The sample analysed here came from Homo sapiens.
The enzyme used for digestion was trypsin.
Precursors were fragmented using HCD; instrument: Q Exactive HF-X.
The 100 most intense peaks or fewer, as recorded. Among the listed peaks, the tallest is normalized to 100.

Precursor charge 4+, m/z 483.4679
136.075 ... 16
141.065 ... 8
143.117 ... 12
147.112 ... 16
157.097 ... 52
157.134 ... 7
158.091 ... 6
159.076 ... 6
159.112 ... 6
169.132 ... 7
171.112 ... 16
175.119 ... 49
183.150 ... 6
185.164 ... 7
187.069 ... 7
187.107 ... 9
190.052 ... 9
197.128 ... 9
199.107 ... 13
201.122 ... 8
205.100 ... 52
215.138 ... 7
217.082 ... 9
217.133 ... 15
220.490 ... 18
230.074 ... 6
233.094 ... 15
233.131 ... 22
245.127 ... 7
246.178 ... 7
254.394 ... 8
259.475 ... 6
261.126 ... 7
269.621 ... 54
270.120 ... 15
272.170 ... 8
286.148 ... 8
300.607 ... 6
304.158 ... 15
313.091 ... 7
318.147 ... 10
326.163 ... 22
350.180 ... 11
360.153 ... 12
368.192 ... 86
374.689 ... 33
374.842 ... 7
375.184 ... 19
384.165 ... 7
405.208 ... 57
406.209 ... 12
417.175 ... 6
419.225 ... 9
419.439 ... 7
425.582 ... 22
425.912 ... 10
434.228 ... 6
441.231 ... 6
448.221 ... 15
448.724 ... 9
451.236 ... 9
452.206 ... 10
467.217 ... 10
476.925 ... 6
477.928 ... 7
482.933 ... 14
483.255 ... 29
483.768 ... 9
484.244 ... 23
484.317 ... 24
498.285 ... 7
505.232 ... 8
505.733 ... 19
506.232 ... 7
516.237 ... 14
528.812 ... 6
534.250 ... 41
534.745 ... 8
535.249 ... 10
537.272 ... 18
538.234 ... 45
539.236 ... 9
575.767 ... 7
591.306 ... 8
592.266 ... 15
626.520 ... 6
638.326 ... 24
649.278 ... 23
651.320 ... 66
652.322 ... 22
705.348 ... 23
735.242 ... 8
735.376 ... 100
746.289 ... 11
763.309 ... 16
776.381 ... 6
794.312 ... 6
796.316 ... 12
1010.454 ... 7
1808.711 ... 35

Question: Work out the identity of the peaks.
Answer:
ion	m/z
y1	175.119
y2	304.158
y3	405.208
y4	534.250
y5	649.278
y6	763.309
b4	538.234
b4^2	269.621
b5	651.320
b5^2	326.163
b6^2	374.689
b7^2	448.221
b8	1010.454
b8^2	505.733
y1-NH3	158.091
y2-H2O	286.148
y4-H2O	516.237
y6-NH3	746.289
b10-H2O^2	575.767
int(PFD)	360.153
int(PFDG)	417.175
b4^2 isotope	270.120
y3 isotope	406.209
b7^2 isotope	448.724
b8^2 isotope	506.232
y4 isotope	535.249
b4 isotope	539.236
b5 isotope	652.322

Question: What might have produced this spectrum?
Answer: HREDIPFDGTNDETER - 99%

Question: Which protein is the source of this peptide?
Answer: RWD domain-containing protein 2B (RWDD2B, P57060), residues 255 to 270.

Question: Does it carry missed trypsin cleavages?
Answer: Missed after R2; count 1.

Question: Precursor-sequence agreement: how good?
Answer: Calc. m/z 483.4686, error -1.4 ppm.